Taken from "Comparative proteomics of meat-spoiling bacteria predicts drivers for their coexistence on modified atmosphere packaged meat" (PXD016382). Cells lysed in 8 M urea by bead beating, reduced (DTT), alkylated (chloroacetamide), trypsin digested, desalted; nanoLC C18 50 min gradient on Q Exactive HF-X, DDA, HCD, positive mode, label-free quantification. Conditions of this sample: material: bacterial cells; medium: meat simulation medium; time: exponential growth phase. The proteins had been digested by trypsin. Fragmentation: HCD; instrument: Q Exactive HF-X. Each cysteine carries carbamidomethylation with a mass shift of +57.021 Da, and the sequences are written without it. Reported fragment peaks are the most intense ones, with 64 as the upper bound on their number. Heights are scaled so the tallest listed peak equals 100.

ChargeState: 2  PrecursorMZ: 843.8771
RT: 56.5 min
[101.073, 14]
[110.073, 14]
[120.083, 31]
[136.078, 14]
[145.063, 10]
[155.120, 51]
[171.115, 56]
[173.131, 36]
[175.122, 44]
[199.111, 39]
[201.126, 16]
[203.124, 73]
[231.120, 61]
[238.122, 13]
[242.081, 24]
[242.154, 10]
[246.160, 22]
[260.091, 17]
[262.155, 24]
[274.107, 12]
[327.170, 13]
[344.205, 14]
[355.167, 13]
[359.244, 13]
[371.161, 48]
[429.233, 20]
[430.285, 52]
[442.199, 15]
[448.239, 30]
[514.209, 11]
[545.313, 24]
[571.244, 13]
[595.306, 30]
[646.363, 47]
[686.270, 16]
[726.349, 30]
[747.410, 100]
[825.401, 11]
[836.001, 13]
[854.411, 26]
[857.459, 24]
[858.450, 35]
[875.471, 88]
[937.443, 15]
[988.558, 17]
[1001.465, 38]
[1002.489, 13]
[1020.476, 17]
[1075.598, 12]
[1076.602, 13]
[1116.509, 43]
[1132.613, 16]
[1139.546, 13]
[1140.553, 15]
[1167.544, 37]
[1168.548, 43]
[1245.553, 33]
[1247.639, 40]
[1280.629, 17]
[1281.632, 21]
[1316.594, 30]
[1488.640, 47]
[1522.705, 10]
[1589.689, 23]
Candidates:
1. PTGDAEDFQMFWSR, probability 99%
PTMs: none
Theoretical neutral mass: 1685.7144 Da
Bond coverage: 12 of 13
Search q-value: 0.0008
Cleavage: one end was not made by the enzyme
Order taken from the database: G3-D4
Fragment ions:
[101.073, 14] "imm Q"
[110.073, 14] "?"
[120.083, 31] "imm F"
[136.078, 14] "?"
[145.063, 10] "?"
[155.120, 51] "?"
[171.115, 56] "a2"
[173.131, 36] "?"
[175.122, 44] "y1"
[199.111, 39] "b2"
[201.126, 16] "?"
[203.124, 73] "?"
[231.120, 61] "?"
[238.122, 13] "b3-18"
[242.081, 24] "?"
[242.154, 10] "?"
[246.160, 22] "?"
[260.091, 17] "?"
[262.155, 24] "y2"
[274.107, 12] "int TGD"
[327.170, 13] "?"
[344.205, 14] "?"
[355.167, 13] "?"
[359.244, 13] "?"
[371.161, 48] "b4"
[429.233, 20] "?"
[430.285, 52] "?"
[442.199, 15] "b5"
[448.239, 30] "y3"
[514.209, 11] "?"
[545.313, 24] "?"
[571.244, 13] "b6"
[595.306, 30] "y4"
[646.363, 47] "?"
[686.270, 16] "b7"
[726.349, 30] "y5"
[747.410, 100] "?"
[825.401, 11] "?"
[836.001, 13] "?"
[854.411, 26] "y6"
[857.459, 24] "?"
[858.450, 35] "?"
[875.471, 88] "?"
[937.443, 15] "?"
[988.558, 17] "?"
[1001.465, 38] "?"
[1002.489, 13] "?"
[1020.476, 17] "?"
[1075.598, 12] "?"
[1076.602, 13] "?"
[1116.509, 43] "y8"
[1132.613, 16] "?"
[1139.546, 13] "?"
[1140.553, 15] "?"
[1167.544, 37] "?"
[1168.548, 43] "?"
[1245.553, 33] "y9"
[1247.639, 40] "?"
[1280.629, 17] "?"
[1281.632, 21] "?"
[1316.594, 30] "y10"
[1488.640, 47] "y12"
[1522.705, 10] "?"
[1589.689, 23] "y13"